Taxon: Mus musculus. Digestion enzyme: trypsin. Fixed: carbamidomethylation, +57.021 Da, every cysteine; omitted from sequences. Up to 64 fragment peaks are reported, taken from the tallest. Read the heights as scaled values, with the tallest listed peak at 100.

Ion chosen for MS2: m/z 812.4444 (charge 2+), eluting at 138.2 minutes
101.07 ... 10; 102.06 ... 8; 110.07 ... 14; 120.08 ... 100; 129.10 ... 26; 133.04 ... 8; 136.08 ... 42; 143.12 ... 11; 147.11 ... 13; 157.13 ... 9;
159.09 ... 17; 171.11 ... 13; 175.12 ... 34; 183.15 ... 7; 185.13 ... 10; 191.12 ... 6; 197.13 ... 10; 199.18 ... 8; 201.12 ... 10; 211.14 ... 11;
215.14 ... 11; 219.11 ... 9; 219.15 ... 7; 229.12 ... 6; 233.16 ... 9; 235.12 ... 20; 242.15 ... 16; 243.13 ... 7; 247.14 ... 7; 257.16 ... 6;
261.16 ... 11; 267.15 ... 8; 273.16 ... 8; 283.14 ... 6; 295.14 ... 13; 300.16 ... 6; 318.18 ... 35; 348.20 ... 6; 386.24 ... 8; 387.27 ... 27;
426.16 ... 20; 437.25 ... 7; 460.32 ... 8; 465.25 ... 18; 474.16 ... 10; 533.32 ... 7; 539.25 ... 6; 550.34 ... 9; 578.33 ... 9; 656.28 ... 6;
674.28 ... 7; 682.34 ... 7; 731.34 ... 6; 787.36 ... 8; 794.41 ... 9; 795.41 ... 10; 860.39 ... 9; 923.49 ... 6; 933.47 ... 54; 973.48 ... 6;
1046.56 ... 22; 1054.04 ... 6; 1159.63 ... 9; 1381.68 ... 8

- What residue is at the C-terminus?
  K, that is, lysine.

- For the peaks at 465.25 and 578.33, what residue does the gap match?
  Subtraction gives 113.08, which matches the residue mass of leucine or isoleucine (L/I) (113.08).

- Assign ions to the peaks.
  y1+ at 147.11 | y4+ at 460.32 | y8+ at 933.47 | y9+ at 1046.56 | y10+ at 1159.63 | b2+ at 171.11 | b3+ at 318.18 | b4+ at 465.25 | b5+ at 578.33 | y1-H2O+ at 129.10 | a2+ at 143.12 | a4+ at 437.25 | a5+ at 550.34 | internal PCTD at 474.16 | internal PCTDSL at 674.28 | imm F at 120.08 | imm C(cam) at 133.04

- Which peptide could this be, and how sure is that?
  1. GLFFILPCTDSLIK, 99%

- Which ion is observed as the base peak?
  Ion imm F is the peak at m/z 120.08: the immonium ion of phenylalanine.

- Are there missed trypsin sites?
  None.